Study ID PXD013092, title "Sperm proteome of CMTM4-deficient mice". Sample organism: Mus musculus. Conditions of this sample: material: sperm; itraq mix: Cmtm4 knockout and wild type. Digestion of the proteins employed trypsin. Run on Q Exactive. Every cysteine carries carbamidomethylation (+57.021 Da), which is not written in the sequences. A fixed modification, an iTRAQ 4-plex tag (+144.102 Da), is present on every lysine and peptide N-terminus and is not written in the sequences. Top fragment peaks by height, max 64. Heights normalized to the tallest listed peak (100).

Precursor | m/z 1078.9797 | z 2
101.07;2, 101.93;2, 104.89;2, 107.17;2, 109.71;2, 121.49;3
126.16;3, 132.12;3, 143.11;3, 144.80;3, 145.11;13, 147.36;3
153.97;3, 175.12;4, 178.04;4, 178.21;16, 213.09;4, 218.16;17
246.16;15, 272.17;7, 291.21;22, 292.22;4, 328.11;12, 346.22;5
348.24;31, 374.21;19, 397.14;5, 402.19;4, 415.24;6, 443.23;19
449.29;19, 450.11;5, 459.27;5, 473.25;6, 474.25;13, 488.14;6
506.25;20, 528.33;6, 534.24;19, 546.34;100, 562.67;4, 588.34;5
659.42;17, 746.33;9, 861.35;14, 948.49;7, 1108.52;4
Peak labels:
291.21: y1
348.24: y2
449.29: y3
546.34: y4
659.42: y5
948.49: y7
1108.52: y8
246.16: b1
374.21: b2
534.24: b3
746.33: b5
861.35: b6
528.33: y4-18
218.16: a1
346.22: a2
506.25: a3
213.09: int. PD
328.11: int. PDD
450.11: int. CCE
488.14: int. CPDD
101.07: Q immonium
145.11: whole tag
Leading candidate: TQCPDDSTCCELPTGK
ID confidence: very strong, 99%
Modifications: only the fixed ones
Mass error: +1.0 ppm
Cleavages seen: 12 of 15
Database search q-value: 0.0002
Protein: Progranulin (Grn, P28798)
Residues: 212-227
Observed mass: 2155.945 Da
Residues whose order the peaks leave open: P4-D5, S7-T8, C10-E11